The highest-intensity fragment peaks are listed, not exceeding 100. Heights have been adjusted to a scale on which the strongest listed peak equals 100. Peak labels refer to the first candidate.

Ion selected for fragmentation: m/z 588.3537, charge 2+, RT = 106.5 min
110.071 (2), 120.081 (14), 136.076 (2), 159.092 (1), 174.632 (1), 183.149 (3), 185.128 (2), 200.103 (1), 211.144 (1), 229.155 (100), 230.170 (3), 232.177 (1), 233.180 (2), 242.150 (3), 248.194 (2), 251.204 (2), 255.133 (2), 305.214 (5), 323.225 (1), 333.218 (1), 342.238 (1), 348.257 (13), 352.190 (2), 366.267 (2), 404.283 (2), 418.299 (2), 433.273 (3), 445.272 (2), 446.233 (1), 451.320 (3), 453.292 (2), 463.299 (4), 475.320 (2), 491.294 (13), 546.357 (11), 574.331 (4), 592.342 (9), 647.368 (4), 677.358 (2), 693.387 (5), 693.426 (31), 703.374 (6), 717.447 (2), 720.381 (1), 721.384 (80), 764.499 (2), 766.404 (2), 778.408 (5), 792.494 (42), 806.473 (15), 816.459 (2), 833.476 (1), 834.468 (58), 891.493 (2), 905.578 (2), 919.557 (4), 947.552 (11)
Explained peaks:
- immonium W, 159.092
- y2-18, 211.144
- y2, 229.155
- whole tag, 305.214
- y3, 342.238
- a1, 463.299
- b1, 491.294
- b2-18, 574.331
- b2, 592.342
- a3, 693.387
- b3-18, 703.374
- b3, 721.384
- a4, 806.473
- b4-18, 816.459
- b4, 834.468
- a5, 919.557
- b5, 947.552
Hits:
1. (+304.21)-WTELLPL (95%)
Elemental formula: C51[13C]7H91N9[15N]2O14
Mass error: +0.5 ppm
Matched intensity: 64%

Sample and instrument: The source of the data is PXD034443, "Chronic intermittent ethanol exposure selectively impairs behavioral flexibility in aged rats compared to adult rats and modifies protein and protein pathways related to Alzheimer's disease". The sample was taken from Rattus norvegicus. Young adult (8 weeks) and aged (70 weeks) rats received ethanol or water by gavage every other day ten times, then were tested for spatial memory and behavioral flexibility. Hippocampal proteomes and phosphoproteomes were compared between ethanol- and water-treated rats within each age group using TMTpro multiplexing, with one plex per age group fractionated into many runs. Recorded for this sample: material: hippocampus; time: aged (70 weeks old at start); tmt mix: ethanol gavage and water gavage rats; fraction: 11. The sample was digested using trypsin. Instrument = Q Exactive HF.